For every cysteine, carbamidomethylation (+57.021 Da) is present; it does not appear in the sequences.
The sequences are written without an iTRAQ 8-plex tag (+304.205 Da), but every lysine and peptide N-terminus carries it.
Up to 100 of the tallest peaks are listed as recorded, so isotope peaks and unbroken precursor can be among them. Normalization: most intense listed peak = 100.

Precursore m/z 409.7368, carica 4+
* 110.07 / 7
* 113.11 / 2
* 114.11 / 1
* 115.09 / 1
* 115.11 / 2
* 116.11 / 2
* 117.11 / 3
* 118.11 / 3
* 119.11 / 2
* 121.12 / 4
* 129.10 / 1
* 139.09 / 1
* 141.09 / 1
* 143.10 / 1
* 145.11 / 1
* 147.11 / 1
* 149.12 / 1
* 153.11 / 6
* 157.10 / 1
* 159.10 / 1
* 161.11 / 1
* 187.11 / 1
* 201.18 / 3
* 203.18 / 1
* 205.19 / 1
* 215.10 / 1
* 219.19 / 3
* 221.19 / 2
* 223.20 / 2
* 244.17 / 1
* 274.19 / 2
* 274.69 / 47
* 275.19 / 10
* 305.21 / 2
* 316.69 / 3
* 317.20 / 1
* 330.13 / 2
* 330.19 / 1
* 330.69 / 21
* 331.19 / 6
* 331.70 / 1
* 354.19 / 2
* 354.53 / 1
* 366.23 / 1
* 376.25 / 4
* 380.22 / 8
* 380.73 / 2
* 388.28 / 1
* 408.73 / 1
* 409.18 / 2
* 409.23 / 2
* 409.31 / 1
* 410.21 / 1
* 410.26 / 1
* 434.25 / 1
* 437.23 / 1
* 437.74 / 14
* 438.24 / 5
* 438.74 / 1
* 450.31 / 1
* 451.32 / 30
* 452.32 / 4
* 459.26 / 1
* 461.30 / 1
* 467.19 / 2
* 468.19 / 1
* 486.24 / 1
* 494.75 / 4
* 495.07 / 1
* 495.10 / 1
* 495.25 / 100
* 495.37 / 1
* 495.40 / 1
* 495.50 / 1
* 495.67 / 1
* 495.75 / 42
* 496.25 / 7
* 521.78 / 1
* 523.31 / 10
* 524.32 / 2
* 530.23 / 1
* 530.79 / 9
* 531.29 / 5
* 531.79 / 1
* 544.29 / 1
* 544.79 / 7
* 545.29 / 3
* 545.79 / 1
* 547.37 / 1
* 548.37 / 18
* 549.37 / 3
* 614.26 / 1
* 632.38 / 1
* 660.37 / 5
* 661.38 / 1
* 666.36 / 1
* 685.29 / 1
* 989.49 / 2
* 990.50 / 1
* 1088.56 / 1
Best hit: AFHVDDVPK, firm, 99%
Calculated mass: 1634.9242 Da
Error: -3.7 ppm
Bonds covered: 8 of 8
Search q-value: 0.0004
Protein: Uncharacterized protein (PHATRDRAFT_54686, B7G2A6)
Species: Phaeodactylum tricornutum
Precursor neutral mass: 1634.918 Da
Stretches of unproven order: none
Fragment assignments: immonium H 110.07, tag reporter 113.11, tag reporter 114.11, tag reporter 115.11, tag reporter 116.11, tag reporter 117.11, tag reporter 118.11, tag reporter 119.11, tag reporter 121.12, internal VD-CO 187.11, internal VD 215.10, y2++ 274.69, y2++ isotope 275.19, intact tag 305.21, internal VDD 330.13, b3++ 330.69, b3++ isotope 331.19, b3++ 2nd isotope 331.70, b1 376.25, b4++ 380.22, b4++ isotope 380.73, b5++ 437.74, b5++ isotope 438.24, b5++ 2nd isotope 438.74, y1 451.32, y1 isotope 452.32, internal HVDD 467.19, internal HVDD isotope 468.19, b6-H2O++ 486.24, b6++ 495.25, b2 523.31, b2 isotope 524.32, b7++ 544.79, b7++ isotope 545.29, b7++ 2nd isotope 545.79, y2 548.37, y2 isotope 549.37, a3 632.38, b3 660.37, b3 isotope 661.38, b6 989.49, b6 isotope 990.50, b7 1088.56

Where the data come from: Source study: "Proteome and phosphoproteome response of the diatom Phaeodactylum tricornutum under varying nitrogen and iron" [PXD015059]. Sample organism: Phaeodactylum tricornutum. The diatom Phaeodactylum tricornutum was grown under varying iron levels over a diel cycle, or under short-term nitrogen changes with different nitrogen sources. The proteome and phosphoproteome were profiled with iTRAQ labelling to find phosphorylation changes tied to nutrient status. Sample details: material: cells. Peptides were generated by digestion with trypsin. The mass spectrometer was LTQ Orbitrap Velos.